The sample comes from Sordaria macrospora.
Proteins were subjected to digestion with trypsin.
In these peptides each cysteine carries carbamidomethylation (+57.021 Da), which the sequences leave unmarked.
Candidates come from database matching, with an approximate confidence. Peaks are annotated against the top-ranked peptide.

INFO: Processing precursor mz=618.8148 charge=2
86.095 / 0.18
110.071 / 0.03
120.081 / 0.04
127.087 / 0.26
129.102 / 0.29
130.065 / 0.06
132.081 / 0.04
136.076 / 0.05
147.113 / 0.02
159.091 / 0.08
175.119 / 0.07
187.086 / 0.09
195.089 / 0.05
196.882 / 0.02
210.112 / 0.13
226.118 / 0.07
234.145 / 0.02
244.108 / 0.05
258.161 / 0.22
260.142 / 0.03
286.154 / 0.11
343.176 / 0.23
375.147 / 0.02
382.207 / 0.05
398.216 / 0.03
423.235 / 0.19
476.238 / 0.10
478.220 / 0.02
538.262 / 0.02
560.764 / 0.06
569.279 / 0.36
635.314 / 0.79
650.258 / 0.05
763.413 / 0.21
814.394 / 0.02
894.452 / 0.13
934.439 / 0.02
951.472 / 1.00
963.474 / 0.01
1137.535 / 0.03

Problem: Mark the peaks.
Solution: 175.119 -> y1, 423.235 -> y3, 538.262 -> y4, 635.314 -> y5, 763.413 -> y6, 382.207 -> y6^2+, 894.452 -> y7, 951.472 -> y8, 476.238 -> y8^2+, 569.279 -> y9^2+, 286.154 -> b2, 343.176 -> b3, 814.394 -> b7, 934.439 -> y8-NH3, 560.764 -> y9-NH3^2+, 258.161 -> a2, 244.108 -> internal-WG, 260.142 -> internal-MK, 375.147 -> internal-WGM, 120.081 -> immonium F, 159.091 -> immonium W

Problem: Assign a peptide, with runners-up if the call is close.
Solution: {"VWGMKPDFTR": 0.99}

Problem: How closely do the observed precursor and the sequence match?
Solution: The m/z calculates to 618.8133, so the error is +2.4 ppm.